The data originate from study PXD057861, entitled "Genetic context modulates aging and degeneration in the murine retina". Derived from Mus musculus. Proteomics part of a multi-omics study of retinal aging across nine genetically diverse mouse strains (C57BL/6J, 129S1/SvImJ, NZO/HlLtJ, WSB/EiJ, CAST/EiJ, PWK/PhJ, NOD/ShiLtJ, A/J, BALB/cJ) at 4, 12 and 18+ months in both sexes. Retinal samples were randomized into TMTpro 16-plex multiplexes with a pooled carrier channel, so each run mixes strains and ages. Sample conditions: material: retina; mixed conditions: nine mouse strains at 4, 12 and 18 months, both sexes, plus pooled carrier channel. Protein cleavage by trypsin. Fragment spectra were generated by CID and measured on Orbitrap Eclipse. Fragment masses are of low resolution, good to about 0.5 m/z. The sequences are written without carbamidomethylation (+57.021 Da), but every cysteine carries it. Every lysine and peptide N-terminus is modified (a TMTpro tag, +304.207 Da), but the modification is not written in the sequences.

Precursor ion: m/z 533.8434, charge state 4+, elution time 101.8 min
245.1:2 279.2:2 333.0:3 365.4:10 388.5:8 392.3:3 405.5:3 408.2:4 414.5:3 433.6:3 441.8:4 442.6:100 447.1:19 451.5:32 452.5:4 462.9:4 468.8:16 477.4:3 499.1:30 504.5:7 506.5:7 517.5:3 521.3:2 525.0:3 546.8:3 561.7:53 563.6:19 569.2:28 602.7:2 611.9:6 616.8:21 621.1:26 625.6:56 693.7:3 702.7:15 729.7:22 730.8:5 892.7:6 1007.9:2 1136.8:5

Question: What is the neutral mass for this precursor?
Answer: It comes to 2131.344 Da, via (m/z − 1.00728) × 4.

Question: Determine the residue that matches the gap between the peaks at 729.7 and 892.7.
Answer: The gap amounts to 163.0; the matching residue is tyrosine (Y) at residue mass 163.1.

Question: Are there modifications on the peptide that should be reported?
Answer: Negative.

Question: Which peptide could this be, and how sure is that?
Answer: VLVLYDEIKK, 99%

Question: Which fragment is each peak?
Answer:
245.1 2 ?
279.2 2 ?
333.0 3 ?
365.4 10 b(4)++
388.5 8 ?
392.3 3 ?
405.5 3 ?
408.2 4 ?
414.5 3 ?
433.6 3 ?
441.8 4 ?
442.6 100 y(2)++
447.1 19 b(5)++
451.5 32 y(1)
452.5 4 y(1) isotope
462.9 4 ?
468.8 16 y(6)+++
477.4 3 ?
499.1 30 y(3)++
504.5 7 b(6)++
506.5 7 ?
517.5 3 b(2)
521.3 2 ?
525.0 3 ?
546.8 3 ?
561.7 53 ?
563.6 19 y(4)++
569.2 28 b(7)++
602.7 2 ?
611.9 6 ?
616.8 21 b(8)-H2O++ or b(3)
621.1 26 y(5)++
625.6 56 b(8)++
693.7 3 y(6)-H2O++
702.7 15 y(6)++
729.7 22 b(4)
730.8 5 b(4) isotope
892.7 6 b(5)
1007.9 2 ?
1136.8 5 b(7)

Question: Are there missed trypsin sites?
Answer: 1 skipped, after K9.

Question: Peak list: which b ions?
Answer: b2, b4, b5, b6, b7 and b8.

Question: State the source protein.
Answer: ADP/ATP translocase 1 (Slc25a4, P48962), residues 287 to 296 (other genes whose proteins hold it: 1).

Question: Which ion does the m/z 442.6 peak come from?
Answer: The ion y(2)++ gives the peak at m/z 442.6; it corresponds to the last 2 residues (KK), charge 2+.